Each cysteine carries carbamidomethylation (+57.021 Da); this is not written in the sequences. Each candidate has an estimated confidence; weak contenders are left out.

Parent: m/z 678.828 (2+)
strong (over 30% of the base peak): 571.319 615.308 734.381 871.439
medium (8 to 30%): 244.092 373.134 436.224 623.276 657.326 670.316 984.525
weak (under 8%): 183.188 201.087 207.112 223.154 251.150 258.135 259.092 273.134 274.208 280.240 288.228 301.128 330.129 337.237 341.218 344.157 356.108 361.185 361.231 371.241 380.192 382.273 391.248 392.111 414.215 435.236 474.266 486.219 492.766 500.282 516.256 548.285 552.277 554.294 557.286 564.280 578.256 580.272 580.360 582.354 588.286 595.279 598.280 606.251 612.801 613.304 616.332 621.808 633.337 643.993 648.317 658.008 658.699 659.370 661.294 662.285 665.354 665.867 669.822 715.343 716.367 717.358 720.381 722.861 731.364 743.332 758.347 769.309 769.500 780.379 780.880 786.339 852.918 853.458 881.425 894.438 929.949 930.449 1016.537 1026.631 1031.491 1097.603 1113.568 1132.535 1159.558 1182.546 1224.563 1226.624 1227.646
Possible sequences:
* [Carbamyl]-AEELHYPLGER	confident
Cleavages seen: 9 of 10
Observed mass: 1355.641 Da
Order not fixed by the main ion series: G9-E10
Interpreted peaks:
ion	m/z
internal-LH-CO	223.154
b2	244.092
internal-LH	251.150
internal-EE	259.092
internal-HY-CO	273.134
internal-HY	301.128
y3-NH3	344.157
y3	361.185
b3	373.134
internal-ELH	380.192
internal-LHY	414.215
y7^2	436.224
y4	474.266
b4	486.219
y8^2	492.766
y9-H2O^2	548.285
y5-NH3	554.294
y9^2	557.286
y5	571.319
a5	595.279
y10-H2O^2	612.801
y10-H2O^2+i	613.304
y10^2	621.808
b5	623.276
prec-H2O^2	669.822
prec-NH3^2	670.316
y6-H2O	716.367
y6-NH3	717.358
y6	734.381
a6	758.347
b6	786.339
y7	871.439
y8	984.525
y9	1113.568
b10	1182.546

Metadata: Material from Homo sapiens was analysed. Conditions of this sample: strain: BT-474; material: cultured breast cancer cells; extract: full proteome, hydrophilic strong anion exchange fractionation; fraction: 19. Peptides were generated by digestion with trypsin. Note that fragmentation was by HCD.